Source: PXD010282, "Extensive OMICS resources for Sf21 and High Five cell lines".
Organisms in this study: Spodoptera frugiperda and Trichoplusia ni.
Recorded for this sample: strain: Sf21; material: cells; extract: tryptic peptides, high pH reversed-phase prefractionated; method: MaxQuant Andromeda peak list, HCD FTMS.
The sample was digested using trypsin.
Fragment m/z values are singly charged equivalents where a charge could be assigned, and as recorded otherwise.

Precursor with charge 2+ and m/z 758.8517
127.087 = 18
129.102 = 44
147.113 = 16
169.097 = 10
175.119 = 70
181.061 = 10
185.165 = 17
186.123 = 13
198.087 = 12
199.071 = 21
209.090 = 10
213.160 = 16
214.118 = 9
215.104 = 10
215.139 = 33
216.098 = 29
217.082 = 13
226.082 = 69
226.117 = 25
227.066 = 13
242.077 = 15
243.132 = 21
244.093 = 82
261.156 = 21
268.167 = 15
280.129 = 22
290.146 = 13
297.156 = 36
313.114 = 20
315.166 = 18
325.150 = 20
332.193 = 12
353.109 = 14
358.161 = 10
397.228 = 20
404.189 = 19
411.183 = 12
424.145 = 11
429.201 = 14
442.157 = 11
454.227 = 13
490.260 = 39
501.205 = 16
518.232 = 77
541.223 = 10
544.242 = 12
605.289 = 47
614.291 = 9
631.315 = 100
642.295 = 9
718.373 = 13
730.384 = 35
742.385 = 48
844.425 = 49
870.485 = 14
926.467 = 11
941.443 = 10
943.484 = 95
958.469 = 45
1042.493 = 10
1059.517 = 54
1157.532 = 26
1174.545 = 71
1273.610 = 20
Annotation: y1 = 175.119, int. VI-CO = 185.165, int. NV-CO = 186.123, int. DT-H2O = 199.071, int. VI = 213.160, int. NV = 214.118, int. VD = 215.104, a2 = 216.098, int. DT = 217.082, b2-H2O = 226.082, b2-NH3 = 227.066, b2 = 244.093, y2 = 290.146, a3 = 315.166, b3-H2O = 325.150, y3 = 404.189, y4-NH3 = 501.205, y4 = 518.232, b5-H2O = 541.223, y5-NH3 = 614.291, y5 = 631.315, y6 = 730.384, y7 = 844.425, y8-NH3 = 941.443, y8 = 958.469, y9-NH3 = 1042.493, y9 = 1059.517, y10 = 1174.545, y11 = 1273.610
Candidates, best first:
  ENVDTNNVINNDR	0.99
Modified residues: none
Elemental formula: C59H97N21O26
Calculated mass: 1515.6914 Da
Precursor mass error: -1.7 ppm
Share of listed intensity explained: 55%
Backbone bonds with an ion: 11 of 12
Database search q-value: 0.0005
Organism: Spodoptera frugiperda
Measured neutral mass: 1515.689 Da
Order not shown by the fragments: E1-N2